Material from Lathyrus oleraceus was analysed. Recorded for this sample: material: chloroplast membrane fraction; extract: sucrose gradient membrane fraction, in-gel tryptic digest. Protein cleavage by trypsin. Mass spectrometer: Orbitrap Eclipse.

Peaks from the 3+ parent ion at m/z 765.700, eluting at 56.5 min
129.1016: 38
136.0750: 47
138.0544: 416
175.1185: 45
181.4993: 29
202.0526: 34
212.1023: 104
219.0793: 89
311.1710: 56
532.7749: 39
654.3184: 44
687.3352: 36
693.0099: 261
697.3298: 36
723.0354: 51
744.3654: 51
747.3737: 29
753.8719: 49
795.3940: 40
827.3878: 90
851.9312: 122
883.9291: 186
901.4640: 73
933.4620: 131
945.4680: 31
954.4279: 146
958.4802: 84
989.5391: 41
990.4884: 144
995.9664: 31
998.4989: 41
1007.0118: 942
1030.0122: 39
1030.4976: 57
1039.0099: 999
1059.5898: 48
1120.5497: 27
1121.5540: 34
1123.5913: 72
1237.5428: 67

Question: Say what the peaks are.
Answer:
175.1185 y1 +R
654.3184 y6
954.4279 y9 +GNE
1237.5428 y12 +PAD
697.3298 y13^2 +R
753.8719 y14^2 +L
827.3878 y15^2 +M[+15.9949]
883.9291 y16^2 +L
933.4620 y17^2 +V
990.4884 y18^2 +N
1039.0099 y19^2 +P
693.0099 y19^3
219.0793 b2 +AM[+15.9949]
851.9312 y16-CH4SO^2
901.4640 y17-CH4SO^2
958.4802 y18-CH4SO^2
1007.0118 y19-CH4SO^2
1030.0122 y19-H2O^2
1030.4976 y19-NH3^2
744.3654 precursor-CH4SO^3
212.1023 int PN
311.1710 int PNV
136.0750 immonium Y

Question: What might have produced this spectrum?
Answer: AM[+15.9949]PNVLM[+15.9949]LRPADGNETAGSYR, probability 0.99